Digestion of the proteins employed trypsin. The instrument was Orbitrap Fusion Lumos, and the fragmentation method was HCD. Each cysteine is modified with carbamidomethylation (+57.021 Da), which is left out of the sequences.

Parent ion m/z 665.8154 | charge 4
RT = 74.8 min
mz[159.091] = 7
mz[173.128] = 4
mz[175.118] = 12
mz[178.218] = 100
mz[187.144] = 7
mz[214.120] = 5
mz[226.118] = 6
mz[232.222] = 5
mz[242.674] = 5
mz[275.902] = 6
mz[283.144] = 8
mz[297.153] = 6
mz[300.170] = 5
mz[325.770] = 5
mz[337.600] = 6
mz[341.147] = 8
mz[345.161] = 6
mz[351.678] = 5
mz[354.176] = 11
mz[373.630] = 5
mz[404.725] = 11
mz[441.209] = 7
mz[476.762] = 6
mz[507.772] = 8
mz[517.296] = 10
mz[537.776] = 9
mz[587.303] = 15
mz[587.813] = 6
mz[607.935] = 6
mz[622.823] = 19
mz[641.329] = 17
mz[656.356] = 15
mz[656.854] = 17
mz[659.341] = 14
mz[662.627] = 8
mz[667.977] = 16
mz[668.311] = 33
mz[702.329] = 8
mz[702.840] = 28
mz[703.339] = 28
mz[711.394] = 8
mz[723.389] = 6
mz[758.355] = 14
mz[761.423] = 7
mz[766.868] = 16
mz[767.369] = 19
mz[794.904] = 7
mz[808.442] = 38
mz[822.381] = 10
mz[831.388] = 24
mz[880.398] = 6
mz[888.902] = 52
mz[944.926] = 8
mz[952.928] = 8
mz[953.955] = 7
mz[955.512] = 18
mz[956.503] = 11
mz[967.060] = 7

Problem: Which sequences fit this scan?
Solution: {"EK[GG]SLSPQDEQCAVEEALDWRR": 0.99}

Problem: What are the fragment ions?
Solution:
888.90  y(14)²⁺
668.31  y(16)³⁺ iso1
703.34  y(11)²⁺ iso1
702.84  y(11)²⁺
831.39  y(13)²⁺
767.37  y(12)²⁺ iso1
622.82  y(10)²⁺
641.33  b(5)-H2O
766.87  y(12)²⁺
667.98  y(16)³⁺
587.30  y(9)²⁺
659.34  b(5)
758.36  y(12)-NH3²⁺
175.12  y(1)
354.18  b(2)-H2O
822.38  y(13)-H2O²⁺
517.30  y(3)
537.78  y(8)²⁺
952.93  y(15)²⁺
341.15  internal PQD
159.09  imm. W
441.21  b(3)-H2O
880.40  y(14)-NH3²⁺

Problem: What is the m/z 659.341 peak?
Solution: The peak at m/z 659.341 is the ion b(5), which here means the first 5 residues (EKSLS), charge 1+.

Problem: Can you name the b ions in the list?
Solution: b5.

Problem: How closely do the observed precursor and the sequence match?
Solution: That is an error of +1.1 ppm, since the calculated m/z is 665.8147.

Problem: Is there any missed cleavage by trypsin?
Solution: No cut occurred after R20, so the count is 1.